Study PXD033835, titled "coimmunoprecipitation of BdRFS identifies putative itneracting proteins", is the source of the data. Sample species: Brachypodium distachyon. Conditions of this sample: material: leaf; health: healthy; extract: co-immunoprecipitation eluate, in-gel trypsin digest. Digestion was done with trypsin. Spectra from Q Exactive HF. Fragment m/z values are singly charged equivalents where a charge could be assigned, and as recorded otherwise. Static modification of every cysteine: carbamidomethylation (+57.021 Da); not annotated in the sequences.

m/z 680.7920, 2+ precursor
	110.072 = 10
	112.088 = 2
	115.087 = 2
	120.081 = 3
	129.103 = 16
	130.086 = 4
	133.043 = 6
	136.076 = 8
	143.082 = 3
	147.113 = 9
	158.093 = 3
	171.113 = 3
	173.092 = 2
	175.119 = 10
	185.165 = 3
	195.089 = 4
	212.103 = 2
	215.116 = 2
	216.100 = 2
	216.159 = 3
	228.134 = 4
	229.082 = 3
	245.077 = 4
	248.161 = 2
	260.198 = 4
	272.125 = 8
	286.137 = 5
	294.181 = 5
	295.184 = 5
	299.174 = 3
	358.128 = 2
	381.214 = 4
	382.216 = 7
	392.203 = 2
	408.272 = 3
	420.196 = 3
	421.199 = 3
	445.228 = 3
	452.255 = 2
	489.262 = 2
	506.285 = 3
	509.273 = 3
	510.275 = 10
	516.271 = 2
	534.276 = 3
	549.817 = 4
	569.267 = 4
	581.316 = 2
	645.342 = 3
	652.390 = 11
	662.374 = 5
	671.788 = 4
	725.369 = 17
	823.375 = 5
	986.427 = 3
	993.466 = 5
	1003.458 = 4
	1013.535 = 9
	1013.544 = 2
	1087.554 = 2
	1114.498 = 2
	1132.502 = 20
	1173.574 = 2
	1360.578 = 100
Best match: (+42.01)-ADEYDRSSYGR
ID confidence: confident, 99%
PTMs: acetylation on the N-terminus
Molecular formula: C56H81N17O23
Calculated monoisotopic mass: 1359.5691 Da
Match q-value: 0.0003
Protein match: Uncharacterized protein (BRADI_5g10040v3, I1IXQ5)
Protein's organism: Brachypodium distachyon
Measured neutral mass: 1359.569 Da
Matched peaks:
175.119	y(1)+
569.267	y(5)+
725.369	y(6)+
1003.458	y(8)+
1132.502	y(9)+
229.082	b(2)+
358.128	b(3)+
158.093	y(1)-NH3+
215.116	y(2)-NH3+
823.375	y(7)-NH3+
986.427	y(8)-NH3+
1114.498	y(9)-H2O+
671.788	precursor-H2O++
1360.578	precursor+
112.088	R-NH3 immonium
136.076	Y immonium